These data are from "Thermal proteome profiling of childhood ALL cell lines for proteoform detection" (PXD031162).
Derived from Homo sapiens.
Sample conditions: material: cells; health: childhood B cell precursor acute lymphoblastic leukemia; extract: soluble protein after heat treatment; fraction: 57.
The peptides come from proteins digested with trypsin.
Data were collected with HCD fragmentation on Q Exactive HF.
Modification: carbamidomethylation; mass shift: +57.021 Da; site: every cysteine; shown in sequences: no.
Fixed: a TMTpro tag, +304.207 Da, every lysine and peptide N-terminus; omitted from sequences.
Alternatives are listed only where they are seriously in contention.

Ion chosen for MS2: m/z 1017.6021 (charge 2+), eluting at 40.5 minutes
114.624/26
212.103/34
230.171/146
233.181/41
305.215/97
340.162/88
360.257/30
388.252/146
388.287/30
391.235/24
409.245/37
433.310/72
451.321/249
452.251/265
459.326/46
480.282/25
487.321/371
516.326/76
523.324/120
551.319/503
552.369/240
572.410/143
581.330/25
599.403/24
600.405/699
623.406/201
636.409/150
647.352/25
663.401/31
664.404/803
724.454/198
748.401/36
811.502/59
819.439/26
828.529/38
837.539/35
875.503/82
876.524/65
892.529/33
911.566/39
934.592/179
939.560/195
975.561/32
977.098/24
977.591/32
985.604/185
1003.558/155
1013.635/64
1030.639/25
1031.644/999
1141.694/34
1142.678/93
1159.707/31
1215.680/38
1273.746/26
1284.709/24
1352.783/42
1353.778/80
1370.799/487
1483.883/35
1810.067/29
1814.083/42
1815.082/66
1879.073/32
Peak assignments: 451.321 -> y1 | 552.369 -> y2 | 623.406 -> y3 | 724.454 -> y4 | 837.539 -> y5 | 934.592 -> y6 | 1031.644 -> y7 | 516.326 -> y7^2+ | 1159.707 -> y8 | 1273.746 -> y9 | 1370.799 -> y10 | 1483.883 -> y11 | 452.251 -> b1 | 551.319 -> b2 | 664.404 -> b3 | 875.503 -> b5 | 1003.558 -> b6 | 433.310 -> y1-18 | 1013.635 -> y7-18 | 1141.694 -> y8-18 | 1142.678 -> y8-17 | 1352.783 -> y10-18 | 1353.778 -> y10-17 | 487.321 -> b2-64 | 600.405 -> b3-64 | 811.502 -> b5-64 | 939.560 -> b6-64 | 523.324 -> a2 | 636.409 -> a3 | 975.561 -> a6 | 985.604 -> p-64^2+ | 212.103 -> internal PN | 340.162 -> internal PNQ | 409.245 -> internal PPLT | 480.282 -> internal PPLTA | 581.330 -> internal PPLTAT | 647.352 -> internal PNQPPL | 305.215 -> cleaved tag
Peptide: M(ox)VIPNQPPLTATK
ID confidence: very strong, 99%
Alternative assignments: none
Modified residues: oxidation on M1; Monoisotopic mass: 2033.1840 Da; Intensity explained: 85%; Cleavages seen: 12 of 12; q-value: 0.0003; Source protein: Lipoma-preferred partner (LPP, Q93052); Protein's organism: Homo sapiens; Precursor neutral mass: 2033.190 Da